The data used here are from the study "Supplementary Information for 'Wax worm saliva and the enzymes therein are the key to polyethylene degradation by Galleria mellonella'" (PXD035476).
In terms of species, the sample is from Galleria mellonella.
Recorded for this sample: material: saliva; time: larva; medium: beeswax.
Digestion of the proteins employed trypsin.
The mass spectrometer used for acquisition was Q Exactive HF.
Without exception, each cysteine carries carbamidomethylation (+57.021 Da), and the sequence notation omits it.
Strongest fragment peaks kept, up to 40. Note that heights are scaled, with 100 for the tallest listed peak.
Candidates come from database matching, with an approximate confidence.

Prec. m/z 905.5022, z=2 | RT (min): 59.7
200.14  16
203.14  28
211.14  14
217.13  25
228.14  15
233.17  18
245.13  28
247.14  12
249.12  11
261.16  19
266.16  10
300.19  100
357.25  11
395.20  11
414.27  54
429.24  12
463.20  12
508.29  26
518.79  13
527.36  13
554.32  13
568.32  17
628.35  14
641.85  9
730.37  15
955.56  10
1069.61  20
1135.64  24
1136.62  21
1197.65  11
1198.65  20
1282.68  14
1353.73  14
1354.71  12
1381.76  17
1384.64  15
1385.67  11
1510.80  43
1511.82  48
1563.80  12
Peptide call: HKEIPLFNGVFVEPAL - near certain
Modified residues: none
Elemental formula: C87H132N20O22
Theoretical neutral mass: 1808.9825 Da
Matched intensity: 42%
Protein's organism: Galleria mellonella
Fragment ions: 203.14 y2, 266.16 b2, 300.19 y3, 395.20 b3, 429.24 y4, 508.29 b4, 518.79 b9++, 568.32 b10++, 628.35 internal-PLFNGV, 641.85 b11++, 1135.64 b10, 1282.68 b11, 1381.76 b12, 1510.80 b13